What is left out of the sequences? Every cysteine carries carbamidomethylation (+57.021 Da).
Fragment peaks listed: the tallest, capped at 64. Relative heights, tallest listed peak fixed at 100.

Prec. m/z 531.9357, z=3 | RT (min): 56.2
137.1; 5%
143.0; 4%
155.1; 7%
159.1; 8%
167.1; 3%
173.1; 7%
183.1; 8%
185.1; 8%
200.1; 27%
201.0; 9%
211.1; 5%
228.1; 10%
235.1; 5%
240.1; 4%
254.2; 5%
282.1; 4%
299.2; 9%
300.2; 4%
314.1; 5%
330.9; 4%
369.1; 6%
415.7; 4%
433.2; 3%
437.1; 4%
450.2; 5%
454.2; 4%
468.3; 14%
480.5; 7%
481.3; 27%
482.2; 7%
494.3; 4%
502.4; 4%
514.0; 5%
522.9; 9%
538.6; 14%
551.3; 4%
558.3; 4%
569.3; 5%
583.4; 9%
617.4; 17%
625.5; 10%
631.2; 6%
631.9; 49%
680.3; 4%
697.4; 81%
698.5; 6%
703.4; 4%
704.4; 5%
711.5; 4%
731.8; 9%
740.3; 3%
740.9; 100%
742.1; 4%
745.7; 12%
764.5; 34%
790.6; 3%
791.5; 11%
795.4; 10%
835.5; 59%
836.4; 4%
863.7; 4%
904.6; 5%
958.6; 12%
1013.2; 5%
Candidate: LSMWDR[Label:13C(6)15N(4)]PDDLIGR[Label:13C(6)15N(4)]
Conf.: very high
PTMs: a heavy SILAC label on R6 and a heavy SILAC label on R13 | Elemental formula: C56[13C]12H108N12[15N]8O21S | Monoisotopic mass: 1592.7884 Da | Precursor error: -2.0 ppm | Share of listed intensity explained: 48% | Cleavages seen: 9 of 12 | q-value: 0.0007 | From protein: Transcription elongation regulator 1 (TCERG1, O14776) | Location: 553-565 | Protein's organism: Homo sapiens | Stretches of unproven order: P7-D8, L10-G12
Peak annotations: 740.9 (y12^2); 697.4 (y11^2); 631.9 (y10^2); 481.3 (y8^2); 538.6 (y9^2); 468.3 (y4); 795.4 (y7); 583.4 (y5); 731.8 (y12-H2O^2); 185.1 (y1); 159.1 (imm. W); 183.1 (b2-H2O); 173.1 (a2); 680.3 (y6-H2O); 167.1 (y1-H2O)

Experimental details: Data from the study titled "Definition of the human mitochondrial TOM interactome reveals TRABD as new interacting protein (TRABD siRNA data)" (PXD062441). The biological material was derived from Homo sapiens. Sample details: strain: HEK293 Flp-In T-REx; material: whole cell lysate; medium: SILAC DMEM high glucose with 10% dialyzed FBS; time: 72 h after siRNA transfection; silac mix: TRABD siRNA versus non-targeting siRNA. The proteins underwent trypsin digestion. Peptides were fragmented with HCD and the spectra were recorded on Orbitrap Ascend. Fragment m/z values are accurate only to about 0.5.